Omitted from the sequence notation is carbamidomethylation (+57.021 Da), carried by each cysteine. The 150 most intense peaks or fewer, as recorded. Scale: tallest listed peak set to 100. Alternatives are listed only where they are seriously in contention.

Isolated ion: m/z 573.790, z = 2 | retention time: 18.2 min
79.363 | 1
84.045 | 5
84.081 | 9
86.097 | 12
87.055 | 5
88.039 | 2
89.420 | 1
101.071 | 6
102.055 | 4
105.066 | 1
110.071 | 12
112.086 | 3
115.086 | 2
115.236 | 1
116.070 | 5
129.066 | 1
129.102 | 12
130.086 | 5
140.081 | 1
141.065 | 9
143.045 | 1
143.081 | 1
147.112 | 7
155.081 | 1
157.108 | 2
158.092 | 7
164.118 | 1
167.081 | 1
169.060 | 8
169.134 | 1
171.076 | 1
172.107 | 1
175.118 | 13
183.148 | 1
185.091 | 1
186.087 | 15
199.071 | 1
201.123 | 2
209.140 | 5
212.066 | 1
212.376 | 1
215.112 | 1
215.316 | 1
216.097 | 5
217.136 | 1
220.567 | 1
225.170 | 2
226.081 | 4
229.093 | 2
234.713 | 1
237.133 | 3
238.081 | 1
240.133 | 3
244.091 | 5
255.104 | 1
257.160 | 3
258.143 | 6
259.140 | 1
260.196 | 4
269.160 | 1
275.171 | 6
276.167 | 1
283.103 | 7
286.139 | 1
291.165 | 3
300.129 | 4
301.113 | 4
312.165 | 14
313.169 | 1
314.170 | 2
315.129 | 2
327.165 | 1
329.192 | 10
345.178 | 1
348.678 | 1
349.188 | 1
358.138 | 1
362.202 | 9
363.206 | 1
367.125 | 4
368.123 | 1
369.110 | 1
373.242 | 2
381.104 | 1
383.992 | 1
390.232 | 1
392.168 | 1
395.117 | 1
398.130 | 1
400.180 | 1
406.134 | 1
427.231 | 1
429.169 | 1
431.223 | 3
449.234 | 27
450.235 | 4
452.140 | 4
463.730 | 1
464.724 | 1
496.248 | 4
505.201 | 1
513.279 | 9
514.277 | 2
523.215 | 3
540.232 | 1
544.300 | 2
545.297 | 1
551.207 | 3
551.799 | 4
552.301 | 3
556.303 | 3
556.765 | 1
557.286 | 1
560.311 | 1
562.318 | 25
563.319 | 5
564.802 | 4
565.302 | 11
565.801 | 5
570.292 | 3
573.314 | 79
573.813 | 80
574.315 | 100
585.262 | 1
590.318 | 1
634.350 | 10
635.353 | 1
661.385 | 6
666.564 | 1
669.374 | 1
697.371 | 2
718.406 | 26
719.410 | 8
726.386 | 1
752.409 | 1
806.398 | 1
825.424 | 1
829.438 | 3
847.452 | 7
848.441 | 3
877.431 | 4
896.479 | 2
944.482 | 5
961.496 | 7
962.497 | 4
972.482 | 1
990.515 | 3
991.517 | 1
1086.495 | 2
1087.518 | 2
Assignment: ANNEGVISSQK
Reliability: 0.99
Molecular formula: C46H79N15O19
Explained intensity: 35%
Protein: EMC1 (MEDL_25036, A0A8S3RR53)
Location: 168-178
Species: Mytilus edulis
Order taken from the database: A1-N2
Explained peaks: imm(E-H2O) at 84.045; imm(K-NH3) at 84.081; imm(L/I) at 86.097; imm(N) at 87.055; imm(Q) at 101.071; imm(E) at 102.055; y1-H2O at 129.102; y1-NH3 at 130.086; y1 at 147.112; a2 at 158.092; b2-NH3 at 169.060; b2 at 186.087; internal IS at 201.123; internal SQ at 216.097; internal NE-H2O at 226.081; internal NN at 229.093; internal NE at 244.091; y2-H2O at 257.160; y2-NH3 at 258.143; y2 at 275.171; b3-NH3 at 283.103; internal EGV at 286.139; b3 at 300.129; internal NEG at 301.113; y3-NH3 at 345.178; y3 at 362.202; y3 isotope at 363.206; internal NEGV at 400.180; b4 at 429.169; y4-H2O at 431.223; y4 at 449.234; y4 isotope at 450.235; y5-NH3 at 545.297; y5 at 562.318; y5 isotope at 563.319; b6 at 585.262; y6 at 661.385; y7 at 718.406; y7 isotope at 719.410; y8-H2O at 829.438; y8 at 847.452; y9 at 961.496; y9 isotope at 962.497

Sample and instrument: The sample is from Mytilus edulis. Experimental condition: material: digestive gland mitochondria; extract: phosphoprotein enrichment; treatment: hypoxia-reoxygenation (10 min anoxia, 15 min reoxygenation). Digestion protease: trypsin. These spectra were measured on Q Exactive.